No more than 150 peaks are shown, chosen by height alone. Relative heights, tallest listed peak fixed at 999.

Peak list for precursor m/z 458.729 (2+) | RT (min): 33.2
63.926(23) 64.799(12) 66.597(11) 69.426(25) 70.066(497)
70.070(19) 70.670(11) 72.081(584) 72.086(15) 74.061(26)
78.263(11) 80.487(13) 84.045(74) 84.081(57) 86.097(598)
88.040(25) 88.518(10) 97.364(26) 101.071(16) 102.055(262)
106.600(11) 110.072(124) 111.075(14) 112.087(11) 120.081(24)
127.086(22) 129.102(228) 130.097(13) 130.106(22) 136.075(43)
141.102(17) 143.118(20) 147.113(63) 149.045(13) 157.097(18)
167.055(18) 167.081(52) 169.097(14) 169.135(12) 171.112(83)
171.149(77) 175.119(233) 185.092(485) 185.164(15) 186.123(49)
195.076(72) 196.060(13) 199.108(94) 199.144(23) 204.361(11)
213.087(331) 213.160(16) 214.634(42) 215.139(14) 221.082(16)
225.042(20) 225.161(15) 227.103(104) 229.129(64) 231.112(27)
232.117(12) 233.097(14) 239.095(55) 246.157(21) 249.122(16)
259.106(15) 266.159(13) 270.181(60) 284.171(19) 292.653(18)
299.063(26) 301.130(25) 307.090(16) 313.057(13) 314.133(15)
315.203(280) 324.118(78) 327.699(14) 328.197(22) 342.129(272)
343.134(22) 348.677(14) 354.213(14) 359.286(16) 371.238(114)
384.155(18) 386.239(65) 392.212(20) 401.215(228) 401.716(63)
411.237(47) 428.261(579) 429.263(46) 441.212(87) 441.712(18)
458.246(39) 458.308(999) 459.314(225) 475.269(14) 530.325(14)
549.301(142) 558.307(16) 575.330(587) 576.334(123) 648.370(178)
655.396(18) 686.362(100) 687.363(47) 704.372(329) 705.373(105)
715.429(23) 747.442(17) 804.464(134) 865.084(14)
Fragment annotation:
ion	m/z
y1 +R	175.12
y3 +PV	371.24
y4 +G	428.26
y4^2	214.63
y5 +F	575.33
y6 +E	704.37
y7^2 +P	401.22
b2 +DP	213.09
b3 +E	342.13
y3-NH3	354.21
y4-NH3	411.24
y5-NH3	558.31
y6-H2O	686.36
y7-H2O^2	392.21
b2-H2O	195.08
b3-H2O	324.12
a1	88.04
a2	185.09
a3	314.13
internal-PE-CO	199.11
internal-PE	227.10
immonium P	70.07
immonium V	72.08
immonium E-H2O	84.05
immonium E	102.06
immonium R-NH3	112.09
immonium F	120.08
b3 iso1	343.13
y7^2 iso1	401.72
y4 iso1	429.26
y5 iso1	576.33
y6-H2O iso1	687.36
y6 iso1	705.37
Possible sequences:
* DPEFGPVR (prob. 99%)
Mods: none
Theoretical neutral mass: 915.4450 Da
Share of listed intensity explained: 55%
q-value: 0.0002
From protein: Antifreeze protein, type I (Pden_2948, A1B688)
Taxon: Paracoccus denitrificans
Neutral mass: 915.443 Da
Looks chimeric with: LGVVYAPAK (2+, m/z 459.28): y1 147.11, b2 171.11, b3 270.18, y3 315.20, y4 386.24, y5 549.30, y6 648.37, y7 747.44, y8 804.46

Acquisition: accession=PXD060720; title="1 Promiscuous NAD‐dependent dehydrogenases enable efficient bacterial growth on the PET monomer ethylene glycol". Derived from Paracoccus denitrificans SD1. Sample conditions: material: cells. Proteolytic enzyme: trypsin. The mass spectrometer used was Orbitrap Exploris 480, with HCD as the fragmentation method.